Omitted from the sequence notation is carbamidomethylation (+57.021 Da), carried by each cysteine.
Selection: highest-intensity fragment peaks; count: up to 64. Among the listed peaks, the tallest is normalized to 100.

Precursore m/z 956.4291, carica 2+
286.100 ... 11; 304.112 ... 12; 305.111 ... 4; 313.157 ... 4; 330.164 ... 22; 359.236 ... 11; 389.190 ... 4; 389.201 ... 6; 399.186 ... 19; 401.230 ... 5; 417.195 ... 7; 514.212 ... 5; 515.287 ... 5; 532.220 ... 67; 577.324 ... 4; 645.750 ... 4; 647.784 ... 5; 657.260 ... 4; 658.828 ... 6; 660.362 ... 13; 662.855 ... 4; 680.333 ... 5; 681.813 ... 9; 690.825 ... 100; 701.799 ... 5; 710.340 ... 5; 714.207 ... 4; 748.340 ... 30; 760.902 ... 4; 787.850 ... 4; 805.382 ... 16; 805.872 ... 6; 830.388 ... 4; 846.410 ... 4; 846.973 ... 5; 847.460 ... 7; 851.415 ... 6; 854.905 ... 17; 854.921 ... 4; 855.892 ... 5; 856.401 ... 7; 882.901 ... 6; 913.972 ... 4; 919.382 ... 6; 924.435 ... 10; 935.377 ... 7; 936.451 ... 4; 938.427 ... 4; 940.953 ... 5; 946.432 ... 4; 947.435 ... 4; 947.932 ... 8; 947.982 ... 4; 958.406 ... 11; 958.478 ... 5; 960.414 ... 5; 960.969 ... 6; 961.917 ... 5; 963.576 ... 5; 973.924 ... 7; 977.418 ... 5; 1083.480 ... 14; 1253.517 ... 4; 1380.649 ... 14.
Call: DSTLDPSLM[+15.9949]EM[+15.9949]TEAALR
Certainty: fairly confident
Theoretical neutral mass: 1910.8601 Da
Mass error: -8.6 ppm
Explained intensity: 63%
Taxon: Homo sapiens
Precursor neutral mass: 1910.844 Da
Residues the ladder does not order: D1-T3, P6-L8, E10-M11, T12-A14, A15-R17
Fragment assignments: b3-H2O at 286.100, b3 at 304.112, internal-TLD at 330.164, y3 at 359.236, a4 at 389.201, b4-H2O at 399.186, b4 at 417.195, b5-H2O at 514.212, b5 at 532.220, y12-CH4SO^2+ at 658.828, y6 at 660.362, y12-H2O^2+ at 681.813, y12^2+ at 690.825, y13^2+ at 748.340, y15-H2O^2+ at 846.410, precursor-CH4SO^2+ at 924.435, y8 at 936.451, precursor-H2O^2+ at 947.435, precursor-NH3^2+ at 947.932, b9-H2O at 958.406, y9 at 1083.480, y12 at 1380.649

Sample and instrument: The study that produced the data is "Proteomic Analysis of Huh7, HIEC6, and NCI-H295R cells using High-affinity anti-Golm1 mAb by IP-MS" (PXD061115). Taxon: Homo sapiens. Sample details: strain: HIEC-6; treatment: control IgG pull-down; extract: immunoprecipitation. Protease for the digest: trypsin. What were the spectra measured on? Bruker Daltonics timsTOF series.